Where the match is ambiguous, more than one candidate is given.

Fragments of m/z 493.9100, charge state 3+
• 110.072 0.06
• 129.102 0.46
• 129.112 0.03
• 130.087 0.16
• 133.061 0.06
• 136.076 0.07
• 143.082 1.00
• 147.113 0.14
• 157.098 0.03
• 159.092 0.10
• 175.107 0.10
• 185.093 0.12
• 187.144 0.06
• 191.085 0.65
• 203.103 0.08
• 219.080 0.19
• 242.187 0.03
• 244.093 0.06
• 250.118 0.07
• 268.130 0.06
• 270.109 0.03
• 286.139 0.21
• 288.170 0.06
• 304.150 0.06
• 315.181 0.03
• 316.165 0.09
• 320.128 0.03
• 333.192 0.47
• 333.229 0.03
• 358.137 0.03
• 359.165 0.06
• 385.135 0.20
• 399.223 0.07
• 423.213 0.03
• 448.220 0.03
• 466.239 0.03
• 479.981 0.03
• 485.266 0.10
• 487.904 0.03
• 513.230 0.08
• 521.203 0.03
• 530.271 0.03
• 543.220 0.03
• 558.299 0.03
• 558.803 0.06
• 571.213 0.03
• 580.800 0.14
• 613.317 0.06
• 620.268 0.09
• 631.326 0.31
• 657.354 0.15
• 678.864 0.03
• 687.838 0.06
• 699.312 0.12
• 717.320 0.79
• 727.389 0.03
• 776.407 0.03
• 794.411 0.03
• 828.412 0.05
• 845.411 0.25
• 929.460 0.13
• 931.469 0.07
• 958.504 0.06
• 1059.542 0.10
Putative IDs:
1. SMTTTIKPGDDWK (99%)
Mods: none | Precursor mass error: +0.4 ppm | Bond coverage: 10 of 12 | Neutral mass: 1478.708 Da | Order not fixed by the main ion series: S1-M2, G9-D10
Ion assignments:
717.32 → y6
191.09 → a2
333.19 → y2
129.10 → y1-H2O
631.33 → y11^2
845.41 → y7
286.14 → internal-TTT-H2O
385.14 → internal-PGDD
219.08 → b2
130.09 → y1-NH3
147.11 → y1
580.80 → y10^2
185.09 → internal-TT-H2O
699.31 → y6-H2O
159.09 → imm(W)
1059.54 → y9
175.11 → internal-TT-CO
620.27 → y5
316.17 → y2-NH3
203.10 → internal-TT
359.17 → y6^2
304.15 → internal-TTT
958.50 → y8
687.84 → y12-H2O^2
270.11 → internal-PGD
571.21 → internal-PGDDW
423.21 → y7^2
448.22 → y3
320.13 → b3
242.19 → internal-IK
315.18 → y2-H2O
530.27 → y9^2
487.90 → precursor-H2O^3

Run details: Sample origin: Homo sapiens. Fragmentation type: HCD.